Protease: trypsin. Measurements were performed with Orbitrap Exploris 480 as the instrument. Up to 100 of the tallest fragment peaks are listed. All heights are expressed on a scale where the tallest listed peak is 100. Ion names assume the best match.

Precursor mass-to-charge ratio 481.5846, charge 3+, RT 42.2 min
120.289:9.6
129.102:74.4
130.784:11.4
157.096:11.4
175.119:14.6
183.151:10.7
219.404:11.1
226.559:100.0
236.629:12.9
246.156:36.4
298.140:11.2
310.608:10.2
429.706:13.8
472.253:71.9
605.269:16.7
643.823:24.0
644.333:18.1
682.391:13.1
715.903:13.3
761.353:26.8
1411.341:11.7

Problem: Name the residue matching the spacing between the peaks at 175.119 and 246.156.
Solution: A gap of 71.037 fits alanine (A), residue mass 71.037.

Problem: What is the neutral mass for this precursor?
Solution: Subtract 1.00728 from the m/z and multiply the result by 3: 1441.732 Da.

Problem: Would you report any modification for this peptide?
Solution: Modifications to report: none.

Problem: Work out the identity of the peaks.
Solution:
175.119: y1 +R
246.156: y2 +A
472.253: y4 +PE
236.629: y4 2+
682.391: y6 +PI
643.823: y11 2+
157.096: b2 +GV
761.353: b7
429.706: b8 2+ +P
129.102: a2
298.140: PEA internal

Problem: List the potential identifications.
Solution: GVDGRFEPIPEAR, 0.99

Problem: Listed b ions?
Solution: b2, b7 and b8.

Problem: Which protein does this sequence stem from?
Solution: UDP-N-acetylmuramyl-tripeptide synthetase (murE, A0A172T2K2, Fervidobacterium pennivorans), residues 329 to 341; number of other genes with the same peptide: 1.

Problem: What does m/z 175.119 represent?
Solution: The ion observed at m/z 175.119 is y1. It represents the last residue (R), charge 1+.